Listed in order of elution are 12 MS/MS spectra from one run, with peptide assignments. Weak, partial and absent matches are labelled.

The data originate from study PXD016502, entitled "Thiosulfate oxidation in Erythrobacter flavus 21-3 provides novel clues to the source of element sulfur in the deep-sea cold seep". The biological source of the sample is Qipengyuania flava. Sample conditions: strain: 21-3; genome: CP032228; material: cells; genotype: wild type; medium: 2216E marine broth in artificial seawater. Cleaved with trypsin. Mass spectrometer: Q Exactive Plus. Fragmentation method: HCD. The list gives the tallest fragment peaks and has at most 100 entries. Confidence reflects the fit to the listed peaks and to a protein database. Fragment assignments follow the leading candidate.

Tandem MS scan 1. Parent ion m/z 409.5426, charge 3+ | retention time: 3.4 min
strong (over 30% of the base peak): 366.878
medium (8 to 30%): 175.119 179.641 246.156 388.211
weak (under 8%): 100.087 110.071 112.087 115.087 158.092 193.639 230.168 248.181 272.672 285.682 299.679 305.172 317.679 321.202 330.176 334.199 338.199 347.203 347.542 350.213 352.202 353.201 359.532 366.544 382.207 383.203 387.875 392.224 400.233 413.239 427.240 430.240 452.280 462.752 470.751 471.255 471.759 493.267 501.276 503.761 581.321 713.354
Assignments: y(1) = 175.119; y(2) = 246.156; y(3) = 347.203; b(1)++ = 193.639; y(1)-NH3 = 158.092; y(3)-NH3 = 330.176; y(4)-CH4SO = 430.240; y(5)-CH4SO = 501.276; prec-CH4SO+++ = 388.211; Imm-R-NH3 = 112.087; whole tag = 230.168
What it could be:
* [+229.1629]-RM[+15.9949]EAM[+15.9949]TAR: 90%
Observed mass: 1225.606 Da

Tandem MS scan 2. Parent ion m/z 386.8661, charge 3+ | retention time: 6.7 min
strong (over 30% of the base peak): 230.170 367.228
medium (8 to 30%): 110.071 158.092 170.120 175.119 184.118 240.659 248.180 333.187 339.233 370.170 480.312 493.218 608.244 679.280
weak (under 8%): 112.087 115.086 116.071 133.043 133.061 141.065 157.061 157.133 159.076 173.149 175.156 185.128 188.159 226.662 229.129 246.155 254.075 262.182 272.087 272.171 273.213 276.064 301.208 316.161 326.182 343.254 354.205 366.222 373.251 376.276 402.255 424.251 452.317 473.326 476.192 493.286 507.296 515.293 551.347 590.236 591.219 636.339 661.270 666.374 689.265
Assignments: y(1) = 175.119; y(2) = 246.155; y(3) = 333.187; y(4) = 493.218; y(5) = 608.244; y(6) = 679.280; b(1) = 367.228; b(1)++ = 184.118; b(2) = 480.312; b(2)++ = 240.659; b(3) = 551.347; b(4) = 666.374; y(1)-NH3 = 158.092; y(2)-NH3 = 229.129; y(3)-NH3 = 316.161; y(4)-NH3 = 476.192; y(5)-H2O = 590.236; y(5)-NH3 = 591.219; y(6)-H2O = 661.270; a(1) = 339.233; a(2) = 452.317; int SA-H2O = 141.065; int LA-CO = 157.133; int SA = 159.076; int LA = 185.128; int DC[+57.0215] = 276.064; Imm-H = 110.071; Imm-R-NH3 = 112.087; Imm-C(cam) = 133.043; whole tag = 230.170
What it could be:
* [+229.1629]-HLADC[+57.0215]SAR: 99%
Observed mass: 1157.576 Da

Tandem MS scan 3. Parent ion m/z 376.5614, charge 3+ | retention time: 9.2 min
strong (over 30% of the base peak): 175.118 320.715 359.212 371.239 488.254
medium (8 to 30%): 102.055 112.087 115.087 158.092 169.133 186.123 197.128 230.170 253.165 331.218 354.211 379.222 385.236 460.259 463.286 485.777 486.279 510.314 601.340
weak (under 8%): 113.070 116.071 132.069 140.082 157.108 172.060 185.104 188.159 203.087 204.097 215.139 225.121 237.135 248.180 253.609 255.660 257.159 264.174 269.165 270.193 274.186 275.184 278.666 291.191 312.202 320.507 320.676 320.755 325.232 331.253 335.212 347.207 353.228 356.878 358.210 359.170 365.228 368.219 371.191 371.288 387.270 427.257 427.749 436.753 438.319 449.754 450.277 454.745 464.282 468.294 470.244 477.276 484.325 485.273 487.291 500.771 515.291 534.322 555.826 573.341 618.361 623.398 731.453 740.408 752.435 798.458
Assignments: y(1) = 175.118; y(2) = 274.186; y(3) = 371.239; y(3)++ = 186.123; y(4)++ = 264.174; y(5)++ = 320.715; y(6)++ = 385.236; b(1) = 359.212; b(2) = 488.254; b(3) = 601.340; b(4)++ = 379.222; b(5)++ = 427.749; y(1)-H2O = 157.108; y(1)-NH3 = 158.092; y(2)-NH3 = 257.159; y(3)-H2O = 353.228; y(3)-NH3 = 354.211; y(4)-NH3 = 510.314; y(4)-NH3++ = 255.660; y(5)-NH3 = 623.398; y(5)-NH3++ = 312.202; y(6)-NH3 = 752.435; b(2)-H2O = 470.244; b(4)-NH3 = 740.408; a(1) = 331.218; a(2) = 460.259; a(3) = 573.341; int PV-CO = 169.133; int PV = 197.128; int LR = 270.193; Imm-E = 102.055; Imm-R-NH3 = 112.087; whole tag = 230.170
What it could be:
* [+229.1629]-EELRPVR: 99%
Observed mass: 1126.662 Da

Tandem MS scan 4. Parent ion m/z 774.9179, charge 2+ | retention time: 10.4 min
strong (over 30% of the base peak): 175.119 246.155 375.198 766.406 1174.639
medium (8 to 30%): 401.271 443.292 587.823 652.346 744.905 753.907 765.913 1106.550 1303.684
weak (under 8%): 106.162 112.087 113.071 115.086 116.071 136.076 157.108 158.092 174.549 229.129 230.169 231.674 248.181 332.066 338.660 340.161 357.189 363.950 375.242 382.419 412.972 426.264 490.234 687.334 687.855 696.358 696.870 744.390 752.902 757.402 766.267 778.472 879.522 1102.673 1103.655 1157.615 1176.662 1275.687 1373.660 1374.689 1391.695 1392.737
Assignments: y(1) = 175.119; y(2) = 246.155; y(3) = 375.198; y(10) = 1106.550; b(2) = 443.292; b(9) = 1174.639; b(9)++ = 587.823; b(10) = 1303.684; b(10)++ = 652.346; y(1)-H2O = 157.108; y(1)-NH3 = 158.092; y(2)-NH3 = 229.129; y(3)-H2O = 357.189; b(2)-NH3 = 426.264; b(6)-NH3 = 778.472; b(7)-NH3 = 879.522; b(9)-NH3 = 1157.615; a(10) = 1275.687; prec-H2O++ = 765.913; prec-NH3++ = 766.406; Imm-R-NH3 = 112.087; Imm-Y = 136.076; whole tag = 230.169
What it could be:
* [+229.1629]-GRPVGVTYDEAR: 90%
Observed mass: 1547.821 Da

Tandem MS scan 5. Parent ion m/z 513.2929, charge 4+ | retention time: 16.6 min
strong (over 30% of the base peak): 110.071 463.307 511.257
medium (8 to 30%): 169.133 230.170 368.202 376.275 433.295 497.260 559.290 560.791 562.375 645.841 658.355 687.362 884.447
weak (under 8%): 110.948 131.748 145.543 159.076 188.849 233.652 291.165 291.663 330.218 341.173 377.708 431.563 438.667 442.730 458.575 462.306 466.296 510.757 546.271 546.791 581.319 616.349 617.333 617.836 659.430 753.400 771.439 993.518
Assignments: y(1) = 376.275; y(2) = 463.307; y(3) = 562.375; y(4) = 659.430; y(4)++ = 330.218; b(2) = 466.296; b(2)++ = 233.652; b(3) = 581.319; b(3)++ = 291.165; b(5) = 753.400; b(6) = 884.447; b(6)++ = 442.730; b(7)++ = 511.257; b(7)+++ = 341.173; b(8)++ = 560.791; b(9)++ = 617.333; b(10)++ = 645.841; b(5)-H2O++ = 368.202; b(11)-H2O++ = 687.362; int GT = 159.076; Imm-H = 110.071; whole tag = 230.170; b(9)++ isotope = 617.836
What it could be:
* [+229.1629]-VHDATMHVLGTPVSK[+229.1629]: 99%
Observed mass: 2049.142 Da

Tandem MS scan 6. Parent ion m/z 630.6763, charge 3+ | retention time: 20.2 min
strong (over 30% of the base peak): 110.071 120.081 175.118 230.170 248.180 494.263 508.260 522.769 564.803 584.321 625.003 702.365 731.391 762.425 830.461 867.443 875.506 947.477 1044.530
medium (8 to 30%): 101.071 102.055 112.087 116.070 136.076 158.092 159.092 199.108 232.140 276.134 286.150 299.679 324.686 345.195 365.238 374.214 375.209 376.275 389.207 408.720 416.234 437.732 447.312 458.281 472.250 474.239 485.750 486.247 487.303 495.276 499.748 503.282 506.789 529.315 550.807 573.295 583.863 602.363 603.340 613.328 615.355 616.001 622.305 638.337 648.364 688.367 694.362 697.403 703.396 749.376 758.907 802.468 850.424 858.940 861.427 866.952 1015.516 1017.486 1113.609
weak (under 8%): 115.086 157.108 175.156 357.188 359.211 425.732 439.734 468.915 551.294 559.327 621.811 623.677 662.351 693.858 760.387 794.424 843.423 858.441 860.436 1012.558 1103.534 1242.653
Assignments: y(1) = 175.118; y(3) = 374.214; y(4) = 487.303; y(5) = 615.355; y(6) = 762.425; y(7) = 875.506; y(8) = 1012.558; y(8)++ = 506.789; y(9) = 1113.609; y(10) = 1242.653; b(3) = 648.364; b(3)++ = 324.686; b(4)++ = 389.207; b(5)++ = 439.734; b(6) = 1015.516; b(6)++ = 508.260; b(7)++ = 564.803; b(8)++ = 638.337; b(9)++ = 702.365; b(10)++ = 758.907; b(11)++ = 794.424; y(1)-H2O = 157.108; y(1)-NH3 = 158.092; y(2)-NH3 = 286.150; y(3)-NH3 = 357.188; b(4)-NH3 = 760.387; b(5)-H2O = 860.436; b(5)-NH3 = 861.427; b(6)-NH3++ = 499.748; b(9)-NH3++ = 693.858; prec-NH3+++ = 625.003; int FQ = 276.134; Imm-Q = 101.071; Imm-E = 102.055; Imm-H = 110.071; Imm-R-NH3 = 112.087; Imm-F = 120.081; whole tag = 230.170
What it could be:
* [+229.1629]-FRDETHLFQIAQR: 99%
Observed mass: 1889.007 Da

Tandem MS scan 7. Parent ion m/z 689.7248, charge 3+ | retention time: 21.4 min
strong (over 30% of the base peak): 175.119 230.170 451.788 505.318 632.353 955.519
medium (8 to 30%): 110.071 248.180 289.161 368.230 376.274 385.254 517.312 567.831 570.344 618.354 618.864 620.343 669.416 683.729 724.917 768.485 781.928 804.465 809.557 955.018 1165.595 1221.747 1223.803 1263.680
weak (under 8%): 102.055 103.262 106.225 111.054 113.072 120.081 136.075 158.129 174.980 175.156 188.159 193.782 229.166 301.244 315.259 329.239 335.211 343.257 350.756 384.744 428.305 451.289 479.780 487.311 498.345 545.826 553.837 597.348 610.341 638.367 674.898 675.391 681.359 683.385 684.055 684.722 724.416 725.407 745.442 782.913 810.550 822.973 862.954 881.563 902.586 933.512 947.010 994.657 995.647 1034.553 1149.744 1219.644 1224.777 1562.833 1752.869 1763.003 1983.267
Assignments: y(1) = 376.274; y(2) = 505.318; y(3) = 620.343; y(5) = 804.465; y(6) = 933.512; y(7) = 1034.553; y(8) = 1165.595; y(11)++ = 862.954; b(1) = 343.257; b(2)++ = 350.756; b(4)++ = 451.788; b(5)++ = 517.312; b(6)++ = 567.831; b(7) = 1263.680; b(7)++ = 632.353; b(9)++ = 724.416; b(10) = 1562.833; b(10)++ = 781.928; y(2)-H2O = 487.311; a(1) = 315.259; prec-H2O+++ = 683.729; prec-NH3+++ = 684.055; Imm-E = 102.055; whole tag = 230.170; b(9)++ isotope = 724.917
What it could be:
* [+229.1629]-IK[+229.1629]SDMTEIADEK[+229.1629]: 99%
Observed mass: 2066.153 Da

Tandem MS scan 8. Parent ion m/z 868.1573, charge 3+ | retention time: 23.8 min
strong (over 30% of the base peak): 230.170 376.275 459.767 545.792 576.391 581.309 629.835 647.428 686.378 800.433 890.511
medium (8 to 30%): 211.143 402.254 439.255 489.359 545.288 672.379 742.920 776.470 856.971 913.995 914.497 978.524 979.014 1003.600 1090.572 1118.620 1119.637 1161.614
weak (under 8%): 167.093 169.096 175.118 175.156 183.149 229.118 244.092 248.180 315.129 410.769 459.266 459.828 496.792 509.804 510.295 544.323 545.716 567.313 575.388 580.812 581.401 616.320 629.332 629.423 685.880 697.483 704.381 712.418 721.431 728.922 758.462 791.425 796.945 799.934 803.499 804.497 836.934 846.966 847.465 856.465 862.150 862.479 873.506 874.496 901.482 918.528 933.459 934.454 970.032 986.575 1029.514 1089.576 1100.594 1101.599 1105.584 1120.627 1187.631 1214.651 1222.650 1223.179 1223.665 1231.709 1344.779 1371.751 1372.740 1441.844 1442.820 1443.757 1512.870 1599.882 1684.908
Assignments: y(1) = 376.275; y(2) = 489.359; y(3) = 576.391; y(4) = 647.428; y(5) = 776.470; y(6) = 890.511; y(7) = 1003.600; y(8) = 1118.620; y(9) = 1231.709; y(10) = 1344.779; y(11) = 1441.844; y(11)++ = 721.431; y(12) = 1512.870; b(3) = 803.499; b(3)++ = 402.254; b(4) = 918.528; b(4)++ = 459.767; b(6) = 1090.572; b(6)++ = 545.792; b(7) = 1161.614; b(7)++ = 581.309; b(8)++ = 629.835; b(9) = 1371.751; b(9)++ = 686.378; b(10)++ = 742.920; b(11)++ = 800.433; b(12)++ = 856.971; b(13)++ = 913.995; b(14)++ = 978.524; y(4)-H2O = 629.423; y(5)-H2O = 758.462; y(7)-NH3 = 986.575; y(8)-NH3 = 1101.599; y(11)-H2O++ = 712.418; b(11)-H2O++ = 791.425; b(17)-NH3++ = 1105.584; prec-H2O+++ = 862.150; prec-NH3+++ = 862.479; int AP = 169.096; int PL-CO = 183.149; int PL = 211.143; int ID = 229.118; int NE = 244.092; int NEA = 315.129; int PLID = 439.255; whole tag = 230.170; b(3) isotope = 804.497; b(13)++ isotope = 914.497
What it could be:
* [+229.1629]-TK[+229.1629]DDGDAPLIDLNEASIK[+229.1629]: 98%
Observed mass: 2601.450 Da

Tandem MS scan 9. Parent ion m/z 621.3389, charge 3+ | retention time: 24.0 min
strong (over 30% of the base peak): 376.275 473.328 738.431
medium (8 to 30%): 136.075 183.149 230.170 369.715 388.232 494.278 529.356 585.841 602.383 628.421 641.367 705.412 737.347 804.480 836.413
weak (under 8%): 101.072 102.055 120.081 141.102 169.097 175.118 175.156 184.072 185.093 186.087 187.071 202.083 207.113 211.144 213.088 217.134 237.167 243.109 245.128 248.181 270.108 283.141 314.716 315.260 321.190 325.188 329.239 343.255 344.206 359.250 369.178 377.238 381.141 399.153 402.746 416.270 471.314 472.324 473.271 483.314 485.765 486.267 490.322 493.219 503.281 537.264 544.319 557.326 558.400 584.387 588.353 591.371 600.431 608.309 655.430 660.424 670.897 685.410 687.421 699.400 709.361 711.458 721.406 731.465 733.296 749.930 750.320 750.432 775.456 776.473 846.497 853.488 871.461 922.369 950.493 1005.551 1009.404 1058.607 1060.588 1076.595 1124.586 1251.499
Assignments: y(1) = 175.118; y(6) = 544.319; y(7) = 641.367; y(7)++ = 321.190; y(8) = 738.431; y(8)++ = 369.715; b(1) = 329.239; b(2) = 416.270; b(3) = 529.356; b(4) = 628.421; b(5) = 775.456; b(6) = 846.497; b(8) = 1124.586; y(8)-NH3 = 721.406; b(5)-CH4SO = 711.458; b(8)-CH4SO = 1060.588; a(4) = 600.431; Imm-Y = 136.075; whole tag = 230.170
What it could be:
* [+229.1629]-VSLVM[+15.9949]AYDPPAGALGR: 99%
Observed mass: 1860.995 Da
Probable co-eluting peptide: [+229.1629]-IFTNVNSAVVDPK[+229.1629] [z=3] - y(1) = 376.275; y(2) = 473.328; b(2) = 490.322; y(3) = 588.353; b(3) = 591.371; y(4) = 687.421; b(4) = 705.412; b(5) = 804.480; b(7) = 1005.551; y(8) = 1058.607; b(8) = 1076.595

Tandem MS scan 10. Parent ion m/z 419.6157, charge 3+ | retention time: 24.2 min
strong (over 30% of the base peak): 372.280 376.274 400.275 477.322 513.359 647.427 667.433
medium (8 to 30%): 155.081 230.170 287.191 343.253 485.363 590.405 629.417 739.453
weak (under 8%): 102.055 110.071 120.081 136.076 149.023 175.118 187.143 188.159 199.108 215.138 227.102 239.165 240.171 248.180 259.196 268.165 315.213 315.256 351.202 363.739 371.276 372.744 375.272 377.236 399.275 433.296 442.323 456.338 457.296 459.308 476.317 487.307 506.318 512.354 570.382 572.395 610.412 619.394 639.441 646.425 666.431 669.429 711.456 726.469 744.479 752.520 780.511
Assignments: y(1) = 376.274; y(2) = 477.322; y(2)++ = 239.165; y(3) = 590.405; y(4) = 647.427; y(5) = 744.479; y(5)++ = 372.744; b(1) = 287.191; b(2) = 400.275; b(3) = 513.359; b(4) = 610.412; b(5) = 667.433; b(6) = 780.511; y(2)-H2O = 459.308; y(3)-H2O = 572.395; y(4)-H2O = 629.417; y(4)-H2O++ = 315.213; y(5)-H2O = 726.469; y(5)-H2O++ = 363.739; a(1) = 259.196; a(2) = 372.280; a(3) = 485.363; a(5) = 639.441; a(6) = 752.520; int PG = 155.081; int LT-CO = 187.143; int LT = 215.138; int IPG = 268.165; whole tag = 230.170
What it could be:
* [+229.1629]-GLIPGLTK[+229.1629]: 99%
Observed mass: 1255.825 Da

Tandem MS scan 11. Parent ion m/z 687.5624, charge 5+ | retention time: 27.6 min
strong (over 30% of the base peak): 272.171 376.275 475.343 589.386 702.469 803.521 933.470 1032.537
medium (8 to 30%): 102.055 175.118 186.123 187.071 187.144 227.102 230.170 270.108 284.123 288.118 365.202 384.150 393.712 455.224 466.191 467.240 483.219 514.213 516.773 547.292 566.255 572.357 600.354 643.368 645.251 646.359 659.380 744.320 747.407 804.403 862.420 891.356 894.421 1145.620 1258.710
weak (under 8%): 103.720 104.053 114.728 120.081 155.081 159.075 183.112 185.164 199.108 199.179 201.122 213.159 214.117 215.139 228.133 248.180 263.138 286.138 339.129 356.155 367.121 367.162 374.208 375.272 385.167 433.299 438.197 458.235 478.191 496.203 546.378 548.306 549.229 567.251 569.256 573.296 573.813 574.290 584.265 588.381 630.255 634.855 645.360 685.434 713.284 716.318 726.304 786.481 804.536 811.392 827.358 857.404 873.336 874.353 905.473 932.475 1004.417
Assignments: y(1) = 376.275; y(2) = 475.343; y(3) = 589.386; y(4) = 702.469; y(5) = 803.521; y(10)++ = 643.368; b(3) = 547.292; b(4) = 646.359; b(5) = 747.407; b(7) = 933.470; b(8) = 1032.537; b(9) = 1145.620; b(10) = 1258.710; y(3)-NH3 = 572.357; y(10)-NH3++ = 634.855; a(7) = 905.473; int PG = 155.081; int TG = 159.075; int VT-H2O = 183.112; int VI-CO = 185.164; int NV-CO = 186.123; int GE = 187.071; int TI-CO = 187.144; int PE-CO = 199.108; int VT = 201.122; int VI = 213.159; int NV = 214.117; int TI = 215.139; int PE = 227.102; int IN = 228.133; int PGD = 270.108; int PEG = 284.123; int GEV = 286.138; int TGE = 288.118; int PGDN = 384.150; int PGDNV = 483.219; int PEGTE = 514.213; int PGDNVT = 584.265; int PEGTEM = 645.251; Imm-E = 102.055; Imm-M = 104.053; whole tag = 230.170
What it could be:
* [+229.1629]-TTDVTGEVILPEGTEMVM[+15.9949]PGDNVTINVK[+229.1629]: 55%
* [+229.1629]-TTDVTGEVILPEGTEM[+15.9949]VMPGDNVTINVK[+229.1629]: 35%
Observed mass: 3432.776 Da

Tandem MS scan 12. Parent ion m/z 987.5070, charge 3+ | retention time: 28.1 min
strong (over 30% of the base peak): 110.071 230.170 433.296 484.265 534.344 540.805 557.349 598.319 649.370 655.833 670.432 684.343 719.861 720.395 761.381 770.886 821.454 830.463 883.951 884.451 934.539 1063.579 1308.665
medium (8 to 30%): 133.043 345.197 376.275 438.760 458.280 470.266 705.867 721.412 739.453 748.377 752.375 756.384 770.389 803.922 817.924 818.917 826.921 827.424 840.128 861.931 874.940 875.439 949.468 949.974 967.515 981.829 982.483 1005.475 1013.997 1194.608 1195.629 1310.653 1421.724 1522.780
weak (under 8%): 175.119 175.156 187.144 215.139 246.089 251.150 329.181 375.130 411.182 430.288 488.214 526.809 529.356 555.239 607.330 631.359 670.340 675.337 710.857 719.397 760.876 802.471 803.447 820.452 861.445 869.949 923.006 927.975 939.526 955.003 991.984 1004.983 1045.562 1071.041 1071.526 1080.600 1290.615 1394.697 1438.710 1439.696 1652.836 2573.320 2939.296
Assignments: y(1) = 376.275; y(2) = 433.296; y(3) = 534.344; y(4) = 649.370; y(6) = 821.454; y(7) = 934.539; y(8) = 1063.579; y(9) = 1194.608; y(10) = 1308.665; y(12) = 1522.780; b(1) = 345.197; b(2) = 458.280; b(3) = 557.349; b(4) = 670.432; b(5) = 830.463; b(6) = 967.515; b(6)++ = 484.265; b(7) = 1080.600; b(7)++ = 540.805; b(8) = 1195.629; b(8)++ = 598.319; b(9) = 1310.653; b(9)++ = 655.833; b(10)++ = 684.343; b(11) = 1438.710; b(11)++ = 719.861; b(12)++ = 770.389; b(13) = 1652.836; b(13)++ = 826.921; b(14)++ = 883.951; b(15)++ = 949.468; b(16)++ = 1013.997; y(4)-H2O = 631.359; y(6)-H2O = 803.447; y(8)-H2O = 1045.562; b(10)-H2O++ = 675.337; b(11)-H2O++ = 710.857; b(12)-H2O++ = 761.381; b(13)-H2O++ = 817.924; b(14)-H2O++ = 874.940; b(14)-NH3++ = 875.439; b(16)-H2O++ = 1004.983; b(16)-NH3++ = 1005.475; a(2) = 430.288; a(3) = 529.356; a(5) = 802.471; a(6) = 939.526; prec-NH3+++ = 981.829; int TL-CO = 187.144; int TL = 215.139; int NM = 246.089; int HL = 251.150; int TLN = 329.181; int NME = 375.130; int IC[+57.0215]H = 411.182; int LNME = 488.214; Imm-H = 110.071; Imm-C(cam) = 133.043; whole tag = 230.170; b(12)++ isotope = 770.886; b(13)++ isotope = 827.424; b(14)++ isotope = 884.451; b(15)++ isotope = 949.974
What it could be:
* [+229.1629]-DLVIC[+57.0215]HLDDGATLNMELTADTGK[+229.1629]: 99%
Observed mass: 2959.499 Da